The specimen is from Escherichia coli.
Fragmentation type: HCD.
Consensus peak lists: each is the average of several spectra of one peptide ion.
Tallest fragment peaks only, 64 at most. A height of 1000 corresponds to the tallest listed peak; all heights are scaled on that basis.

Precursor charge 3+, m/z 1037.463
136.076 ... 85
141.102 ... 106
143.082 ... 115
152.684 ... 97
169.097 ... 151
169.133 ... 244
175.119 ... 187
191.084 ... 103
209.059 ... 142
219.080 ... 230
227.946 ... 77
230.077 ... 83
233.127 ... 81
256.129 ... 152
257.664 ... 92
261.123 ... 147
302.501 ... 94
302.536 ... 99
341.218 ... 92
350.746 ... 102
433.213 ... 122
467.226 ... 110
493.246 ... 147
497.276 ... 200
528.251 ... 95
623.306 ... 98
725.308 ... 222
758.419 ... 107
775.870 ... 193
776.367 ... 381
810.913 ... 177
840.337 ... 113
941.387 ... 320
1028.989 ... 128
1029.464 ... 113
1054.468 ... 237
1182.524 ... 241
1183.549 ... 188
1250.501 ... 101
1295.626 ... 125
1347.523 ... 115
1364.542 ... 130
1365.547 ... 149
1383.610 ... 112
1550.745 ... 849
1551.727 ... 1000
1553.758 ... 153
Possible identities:
* SMLTSQQDEN[Deamidated]DNPVPASLQITDEEYER, fair, 80%
* SMLTSQQDENDN[Deamidated]PVPASLQITDEEYER, speculative, 15%
Positional isomers that this scan does not fully resolve.
Interpreted peaks, assuming the first:
- 136.076: Y immonium
- 141.102: int(PA-CO)
- 169.097: int(PA)
- 175.119: y1
- 191.084: a2
- 219.080: b2
- 230.077: int(DN)
- 256.129: int(PAS)
- 433.213: b4
- 467.226: y3
- 497.276: int(PASLQ)
- 725.308: y5
- 775.870: y13++
- 776.367: b7
- 840.337: y6
- 941.387: y7
- 1054.468: y8
- 1182.524: y9
- 1250.501: b11
- 1295.626: y10
- 1347.523: b12-NH3
- 1364.542: b12
- 1365.547: b12 isotope
- 1550.745: y13
- 1551.727: y13 isotope